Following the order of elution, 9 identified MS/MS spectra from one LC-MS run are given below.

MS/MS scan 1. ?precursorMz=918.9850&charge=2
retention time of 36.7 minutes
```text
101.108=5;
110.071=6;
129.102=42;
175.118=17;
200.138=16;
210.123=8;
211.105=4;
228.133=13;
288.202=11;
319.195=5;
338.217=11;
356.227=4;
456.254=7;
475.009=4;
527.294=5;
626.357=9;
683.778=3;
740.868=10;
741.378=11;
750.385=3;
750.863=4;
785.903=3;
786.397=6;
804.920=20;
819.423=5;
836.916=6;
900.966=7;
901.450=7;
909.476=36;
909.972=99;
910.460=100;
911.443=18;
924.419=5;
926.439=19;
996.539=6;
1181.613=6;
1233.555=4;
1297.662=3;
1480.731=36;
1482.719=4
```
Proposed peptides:
1. QVKPSDNAGVVDVAHATK selected as M+1: 0.99
Intensity explained: 65% | Backbone bonds with an ion: 9 of 17 | Taxon: Marchantia polymorpha
Peak assignments: 101.108: Imm-K; 110.071: Imm-H; 129.102: y1-H2O; 200.138: a2; 210.123: b2-H2O; 211.105: b2-NH3; 228.133: b2; 319.195: y3; 338.217: b3-H2O; 356.227: b3; 456.254: y4; 527.294: y5; 626.357: y6; 740.868: y15(2+); 741.378: y7; 750.385: b15-H2O(2+); 750.863: b15-NH3(2+); 785.903: b16-H2O(2+); 786.397: b16-NH3(2+); 804.920: y16(2+); 836.916: b17-NH3(2+); 909.476: precursor-H2O(2+); 909.972: precursor-NH3(2+); 996.539: y10; 1181.613: y12; 1480.731: y15

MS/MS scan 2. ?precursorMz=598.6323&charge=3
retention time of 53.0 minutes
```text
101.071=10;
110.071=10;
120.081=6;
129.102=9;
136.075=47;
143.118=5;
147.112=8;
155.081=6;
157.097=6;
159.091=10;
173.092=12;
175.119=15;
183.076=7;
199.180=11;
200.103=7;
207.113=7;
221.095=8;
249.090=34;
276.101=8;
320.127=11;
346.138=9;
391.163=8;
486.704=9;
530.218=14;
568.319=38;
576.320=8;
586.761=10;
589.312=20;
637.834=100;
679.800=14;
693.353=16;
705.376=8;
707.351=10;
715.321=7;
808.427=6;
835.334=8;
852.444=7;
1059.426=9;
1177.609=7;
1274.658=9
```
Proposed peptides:
1. M[+15.9949]TAAQPPEVFHPPAQR selected as M+1: 0.99
Intensity explained: 62% | Backbone bonds with an ion: 9 of 15
Peak assignments: 101.071: Imm-Q; 110.071: Imm-H; 120.081: Imm-F; 155.081: internal TA-H2O; 173.092: internal TA; 175.119: y1; 200.103: internal AQ; 221.095: a2; 249.090: b2; 320.127: b3; 391.163: b4; 568.319: y5; 589.312: y10(2+); 637.834: y11(2+); 693.353: y12-NH3(2+); 705.376: y6; 707.351: internal PPEVFH; 852.444: y7; 1177.609: y10; 1274.658: y11

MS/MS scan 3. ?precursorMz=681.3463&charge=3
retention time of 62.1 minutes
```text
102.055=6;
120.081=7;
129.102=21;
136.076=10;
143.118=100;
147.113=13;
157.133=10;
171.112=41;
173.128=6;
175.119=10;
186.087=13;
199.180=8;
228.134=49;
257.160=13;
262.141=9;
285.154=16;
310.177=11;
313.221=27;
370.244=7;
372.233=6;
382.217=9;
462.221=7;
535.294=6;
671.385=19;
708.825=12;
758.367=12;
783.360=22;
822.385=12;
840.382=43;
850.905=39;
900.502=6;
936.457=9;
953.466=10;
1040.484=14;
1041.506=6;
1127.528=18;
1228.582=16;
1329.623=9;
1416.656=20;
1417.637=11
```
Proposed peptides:
1. GLGIGGAVSTTSSIGPSHAEDK selected as M+1: 0.99
Intensity explained: 70% | Backbone bonds with an ion: 14 of 21
Peak assignments: 102.055: Imm-E; 129.102: y1-H2O; 143.118: a2; 147.113: y1; 171.112: b2; 186.087: internal GGA; 228.134: b3; 262.141: y2; 285.154: internal GIGG; 462.221: y4; 708.825: y14(2+); 758.367: y15(2+); 783.360: y7; 840.382: y8; 850.905: y18(2+); 953.466: y9; 1127.528: y11; 1228.582: y12; 1329.623: y13; 1416.656: y14

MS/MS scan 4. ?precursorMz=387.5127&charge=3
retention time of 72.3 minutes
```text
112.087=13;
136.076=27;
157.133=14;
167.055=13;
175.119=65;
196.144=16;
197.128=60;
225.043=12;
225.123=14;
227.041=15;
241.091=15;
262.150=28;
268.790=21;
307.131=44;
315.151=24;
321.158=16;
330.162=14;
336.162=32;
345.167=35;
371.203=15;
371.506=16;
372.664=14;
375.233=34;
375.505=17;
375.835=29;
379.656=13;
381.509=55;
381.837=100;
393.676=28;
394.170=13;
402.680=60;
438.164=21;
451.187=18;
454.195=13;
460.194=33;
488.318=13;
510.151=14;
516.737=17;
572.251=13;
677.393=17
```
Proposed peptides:
1. QLDDYLLSR + a calcium ion in place of two protons (+37.947 Da) (site open): 0.90
Taxon: Marchantia polymorpha
Peak assignments: 112.087: Imm-R-NH3; 136.076: Imm-Y; 175.119: y1; 225.123: b2-NH3; 262.150: y2; 268.790: y6(3+); 307.131: y7(3+); 375.233: y3; 381.509: precursor-H2O(3+); 381.837: precursor-NH3(3+); 393.676: y6-H2O(2+); 394.170: y6-NH3(2+); 402.680: y6(2+); 451.187: y7-H2O(2+); 460.194: y7(2+); 488.318: y4; 510.151: b4; 516.737: y8(2+)

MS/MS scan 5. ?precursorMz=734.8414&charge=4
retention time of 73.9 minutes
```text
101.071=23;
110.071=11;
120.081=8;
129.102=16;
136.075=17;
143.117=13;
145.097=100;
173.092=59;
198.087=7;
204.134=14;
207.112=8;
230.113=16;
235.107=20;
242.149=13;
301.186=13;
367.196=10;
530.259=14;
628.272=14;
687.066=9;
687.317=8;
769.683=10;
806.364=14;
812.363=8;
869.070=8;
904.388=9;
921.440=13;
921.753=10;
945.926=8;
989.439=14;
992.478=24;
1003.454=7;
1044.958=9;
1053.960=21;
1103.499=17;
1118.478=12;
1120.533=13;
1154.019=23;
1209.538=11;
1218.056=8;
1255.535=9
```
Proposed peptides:
1. TAGTGIQTVESGHQDVVHDVQMDYYGK selected as M+1: 0.90
2. TAGTGIQ[+0.9840]TVESGHQDVVHDVQMDYYGK: 0.10
Intensity explained: 77% | Backbone bonds with an ion: 16 of 26
Peak assignments (top candidate): 101.071: Imm-Q; 110.071: Imm-H; 129.102: y1-H2O; 136.075: Imm-Y; 145.097: a2; 173.092: b2; 204.134: y2; 230.113: b3; 242.149: internal IQ; 367.196: y3; 530.259: y4; 628.272: y10(2+); 769.683: y20(3+); 812.363: y21(3+); 869.070: y23(3+); 904.388: y7; 921.753: y25(3+); 945.926: y16(2+); 989.439: y17(2+); 1003.454: y8; 1044.958: y18-H2O(2+); 1053.960: y18(2+); 1103.499: y19(2+); 1118.478: y9; 1154.019: y20(2+); 1209.538: y21-NH3(2+); 1218.056: y21(2+); 1255.535: y10

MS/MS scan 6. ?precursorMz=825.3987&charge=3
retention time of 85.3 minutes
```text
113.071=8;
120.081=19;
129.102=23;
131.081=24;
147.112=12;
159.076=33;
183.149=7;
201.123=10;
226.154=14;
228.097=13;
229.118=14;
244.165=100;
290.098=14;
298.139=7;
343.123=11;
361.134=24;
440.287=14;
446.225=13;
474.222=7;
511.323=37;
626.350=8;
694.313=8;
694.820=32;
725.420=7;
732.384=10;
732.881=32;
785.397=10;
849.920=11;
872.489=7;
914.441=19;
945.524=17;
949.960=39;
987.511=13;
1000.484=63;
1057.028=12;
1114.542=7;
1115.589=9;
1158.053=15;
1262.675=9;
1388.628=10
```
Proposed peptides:
1. ASSDLTAEESGYFKDFVDAPVPK selected as M+1: 0.99
Intensity explained: 85% | Backbone bonds with an ion: 17 of 22
Peak assignments: 120.081: Imm-F; 129.102: y1-H2O; 131.081: a2; 147.112: y1; 159.076: b2; 201.123: internal DL-CO; 226.154: y2-H2O; 228.097: b3-H2O; 229.118: internal DL; 244.165: y2; 290.098: internal SSD; 343.123: b4-H2O; 361.134: b4; 440.287: y4; 446.225: a5; 474.222: b5; 511.323: y5; 626.350: y6; 725.420: y7; 732.881: y13-H2O(2+); 785.397: y14(2+); 849.920: y15(2+); 872.489: y8; 914.441: y16(2+); 949.960: y17(2+); 987.511: y9; 1000.484: y18(2+); 1057.028: y19(2+); 1114.542: y20(2+); 1158.053: y21(2+); 1262.675: y11

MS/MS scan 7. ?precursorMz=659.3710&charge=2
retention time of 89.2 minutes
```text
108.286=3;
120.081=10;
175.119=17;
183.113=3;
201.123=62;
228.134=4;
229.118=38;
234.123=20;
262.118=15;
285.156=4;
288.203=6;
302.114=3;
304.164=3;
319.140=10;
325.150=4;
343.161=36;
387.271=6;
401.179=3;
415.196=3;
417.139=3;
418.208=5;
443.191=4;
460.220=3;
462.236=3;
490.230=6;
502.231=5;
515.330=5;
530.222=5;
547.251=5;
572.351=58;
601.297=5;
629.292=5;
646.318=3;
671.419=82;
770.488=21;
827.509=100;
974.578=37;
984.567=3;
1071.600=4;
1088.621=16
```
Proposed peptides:
1. DLNFGVVGQVLR selected as M+1: 0.99
Intensity explained: 94% | Backbone bonds with an ion: 10 of 11 | Taxon: Marchantia polymorpha
Peak assignments: 120.081: Imm-F; 175.119: y1; 201.123: a2; 228.134: internal LN; 229.118: b2; 234.123: internal NF-CO; 262.118: internal NF; 285.156: internal VGQ; 288.203: y2; 304.164: internal FGV; 319.140: internal NFG; 325.150: b3-H2O; 343.161: b3; 387.271: y3; 418.208: internal NFGV; 462.236: a4; 490.230: b4; 515.330: y4; 530.222: b5-NH3; 547.251: b5; 572.351: y5; 629.292: b6-NH3; 646.318: b6; 671.419: y6; 770.488: y7; 827.509: y8; 974.578: y9; 1071.600: y10-NH3; 1088.621: y10

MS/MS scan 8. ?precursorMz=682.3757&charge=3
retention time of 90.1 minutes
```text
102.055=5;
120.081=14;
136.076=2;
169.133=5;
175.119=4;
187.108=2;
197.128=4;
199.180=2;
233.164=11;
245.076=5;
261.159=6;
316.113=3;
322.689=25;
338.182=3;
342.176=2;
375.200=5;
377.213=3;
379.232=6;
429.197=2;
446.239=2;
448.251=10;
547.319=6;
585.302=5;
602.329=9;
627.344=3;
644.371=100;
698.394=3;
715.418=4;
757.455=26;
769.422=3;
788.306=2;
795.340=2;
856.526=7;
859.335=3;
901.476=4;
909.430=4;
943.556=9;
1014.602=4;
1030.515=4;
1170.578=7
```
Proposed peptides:
1. FLNAGVLADEASVLPVATTR selected as M+1: 0.99
Intensity explained: 92% | Backbone bonds with an ion: 15 of 19
Peak assignments: 102.055: Imm-E; 120.081: Imm-F; 169.133: internal PV-CO; 175.119: y1; 187.108: internal SV; 197.128: internal PV; 233.164: a2; 245.076: internal DE; 261.159: b2; 316.113: internal ADE; 322.689: y6(2+); 342.176: internal NAGV; 375.200: b3; 377.213: y3; 379.232: y7(2+); 429.197: internal LADE; 446.239: b4; 448.251: y4; 547.319: y5; 585.302: b6-NH3; 602.329: b6; 627.344: y6-NH3; 644.371: y6; 715.418: b7; 757.455: y7; 769.422: b8-NH3; 856.526: y8; 901.476: b9; 943.556: y9; 1030.515: b10; 1170.578: b12-H2O

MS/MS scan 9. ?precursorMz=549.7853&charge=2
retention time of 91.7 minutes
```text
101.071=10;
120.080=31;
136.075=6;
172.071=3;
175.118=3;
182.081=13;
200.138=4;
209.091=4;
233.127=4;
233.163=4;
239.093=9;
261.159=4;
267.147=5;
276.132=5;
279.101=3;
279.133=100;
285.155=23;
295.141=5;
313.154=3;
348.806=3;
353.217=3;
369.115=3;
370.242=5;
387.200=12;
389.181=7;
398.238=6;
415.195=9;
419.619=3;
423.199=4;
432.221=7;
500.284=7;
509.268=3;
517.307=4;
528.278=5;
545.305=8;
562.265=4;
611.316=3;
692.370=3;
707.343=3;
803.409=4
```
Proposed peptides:
1. IGNLFFQPY: 0.99
Intensity explained: 76% | Backbone bonds with an ion: 6 of 8 | Taxon: Marchantia polymorpha
Peak assignments: 101.071: Imm-Q; 120.080: Imm-F; 136.075: Imm-Y; 172.071: internal GN; 182.081: y1; 233.163: internal LF-CO; 261.159: internal LF; 267.147: b3-H2O; 276.132: internal FQ; 279.133: y2; 285.155: b3; 295.141: internal FF; 370.242: a4; 389.181: y3-H2O; 398.238: b4; 423.199: internal FFQ; 432.221: internal GNLF; 517.307: a5; 528.278: b5-NH3; 545.305: b5; 692.370: b6; 803.409: b7-NH3

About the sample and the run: The analysed material came from Marchantia polymorpha. Conditions of this sample: run type: fraction series; material: thallus with rhizoids; pooled conditions: Tak-1, Tak-2, Mpfer-1, Mpmri-1; extract: strong cation exchange fractionation; fraction: SCX fraction 7. Peptides were generated by digestion with trypsin. The instrument was Q Exactive Plus, and the fragmentation method was HCD.